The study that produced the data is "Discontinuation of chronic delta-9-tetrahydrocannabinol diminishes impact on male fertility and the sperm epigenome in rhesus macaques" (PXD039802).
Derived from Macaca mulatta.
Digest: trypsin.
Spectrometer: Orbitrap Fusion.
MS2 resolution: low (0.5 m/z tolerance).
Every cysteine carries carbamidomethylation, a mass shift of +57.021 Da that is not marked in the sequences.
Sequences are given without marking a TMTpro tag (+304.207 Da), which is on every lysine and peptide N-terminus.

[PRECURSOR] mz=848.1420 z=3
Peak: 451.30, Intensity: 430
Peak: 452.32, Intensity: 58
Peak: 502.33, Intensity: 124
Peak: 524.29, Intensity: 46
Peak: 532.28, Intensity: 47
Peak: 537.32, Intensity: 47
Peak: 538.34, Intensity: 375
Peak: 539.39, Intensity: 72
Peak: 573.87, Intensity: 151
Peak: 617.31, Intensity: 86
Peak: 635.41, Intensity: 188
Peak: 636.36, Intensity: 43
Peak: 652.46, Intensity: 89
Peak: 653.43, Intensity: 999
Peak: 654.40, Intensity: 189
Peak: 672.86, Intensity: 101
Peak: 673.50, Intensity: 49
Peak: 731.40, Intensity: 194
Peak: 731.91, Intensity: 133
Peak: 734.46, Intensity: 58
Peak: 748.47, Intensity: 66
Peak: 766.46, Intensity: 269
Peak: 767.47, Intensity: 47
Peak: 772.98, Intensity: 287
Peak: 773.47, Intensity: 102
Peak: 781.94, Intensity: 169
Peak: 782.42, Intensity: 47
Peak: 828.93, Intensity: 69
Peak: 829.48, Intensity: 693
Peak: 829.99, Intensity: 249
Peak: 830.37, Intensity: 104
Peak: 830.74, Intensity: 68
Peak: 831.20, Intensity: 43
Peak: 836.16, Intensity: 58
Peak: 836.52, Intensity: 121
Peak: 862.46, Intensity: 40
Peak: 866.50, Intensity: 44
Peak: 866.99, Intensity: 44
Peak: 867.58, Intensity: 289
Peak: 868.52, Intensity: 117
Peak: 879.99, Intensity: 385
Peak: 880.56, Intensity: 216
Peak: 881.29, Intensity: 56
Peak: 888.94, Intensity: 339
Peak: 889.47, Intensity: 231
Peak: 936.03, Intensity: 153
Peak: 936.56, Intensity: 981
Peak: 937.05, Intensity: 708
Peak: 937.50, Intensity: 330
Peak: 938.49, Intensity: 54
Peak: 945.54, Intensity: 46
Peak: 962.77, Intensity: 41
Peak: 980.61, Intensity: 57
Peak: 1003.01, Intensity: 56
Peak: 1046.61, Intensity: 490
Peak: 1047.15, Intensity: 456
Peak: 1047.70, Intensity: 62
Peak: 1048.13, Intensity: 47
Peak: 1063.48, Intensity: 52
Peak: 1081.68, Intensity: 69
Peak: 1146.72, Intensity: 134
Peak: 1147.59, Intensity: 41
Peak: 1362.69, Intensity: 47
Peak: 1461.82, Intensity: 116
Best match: TSQIQGQVSEVTLTLDSK (99%)
Mods: only the fixed ones
Precursor error: -4.1 ppm
Matched intensity: 65%
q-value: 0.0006
Neutral mass: 2541.404 Da
Fragment ions:
Peak: 451.30, Intensity: 430 <y1>
Peak: 452.32, Intensity: 58 <y1 isotope>
Peak: 502.33, Intensity: 124 <?>
Peak: 524.29, Intensity: 46 <?>
Peak: 532.28, Intensity: 47 <?>
Peak: 537.32, Intensity: 47 <?>
Peak: 538.34, Intensity: 375 <y2>
Peak: 539.39, Intensity: 72 <y2 isotope>
Peak: 573.87, Intensity: 151 <b8^2+>
Peak: 617.31, Intensity: 86 <b9^2+>
Peak: 635.41, Intensity: 188 <y3-H2O>
Peak: 636.36, Intensity: 43 <?>
Peak: 652.46, Intensity: 89 <?>
Peak: 653.43, Intensity: 999 <y3>
Peak: 654.40, Intensity: 189 <y3 isotope>
Peak: 672.86, Intensity: 101 <b10-H2O^2+>
Peak: 673.50, Intensity: 49 <?>
Peak: 731.40, Intensity: 194 <b11^2+>
Peak: 731.91, Intensity: 133 <?>
Peak: 734.46, Intensity: 58 <b4>
Peak: 748.47, Intensity: 66 <?>
Peak: 766.46, Intensity: 269 <y4>
Peak: 767.47, Intensity: 47 <y4 isotope>
Peak: 772.98, Intensity: 287 <b12-H2O^2+>
Peak: 773.47, Intensity: 102 <?>
Peak: 781.94, Intensity: 169 <b12^2+>
Peak: 782.42, Intensity: 47 <?>
Peak: 828.93, Intensity: 69 <?>
Peak: 829.48, Intensity: 693 <b13-H2O^2+>
Peak: 829.99, Intensity: 249 <?>
Peak: 830.37, Intensity: 104 <?>
Peak: 830.74, Intensity: 68 <?>
Peak: 831.20, Intensity: 43 <?>
Peak: 836.16, Intensity: 58 <?>
Peak: 836.52, Intensity: 121 <?>
Peak: 862.46, Intensity: 40 <b5>
Peak: 866.50, Intensity: 44 <?>
Peak: 866.99, Intensity: 44 <?>
Peak: 867.58, Intensity: 289 <y5>
Peak: 868.52, Intensity: 117 <y5 isotope>
Peak: 879.99, Intensity: 385 <b14-H2O^2+>
Peak: 880.56, Intensity: 216 <?>
Peak: 881.29, Intensity: 56 <?>
Peak: 888.94, Intensity: 339 <b14^2+>
Peak: 889.47, Intensity: 231 <?>
Peak: 936.03, Intensity: 153 <?>
Peak: 936.56, Intensity: 981 <b15-H2O^2+>
Peak: 937.05, Intensity: 708 <?>
Peak: 937.50, Intensity: 330 <?>
Peak: 938.49, Intensity: 54 <?>
Peak: 945.54, Intensity: 46 <b15^2+>
Peak: 962.77, Intensity: 41 <?>
Peak: 980.61, Intensity: 57 <y6>
Peak: 1003.01, Intensity: 56 <b16^2+>
Peak: 1046.61, Intensity: 490 <b17^2+>
Peak: 1047.15, Intensity: 456 <?>
Peak: 1047.70, Intensity: 62 <?>
Peak: 1048.13, Intensity: 47 <?>
Peak: 1063.48, Intensity: 52 <?>
Peak: 1081.68, Intensity: 69 <y7>
Peak: 1146.72, Intensity: 134 <b8>
Peak: 1147.59, Intensity: 41 <b8 isotope>
Peak: 1362.69, Intensity: 47 <b10>
Peak: 1461.82, Intensity: 116 <b11>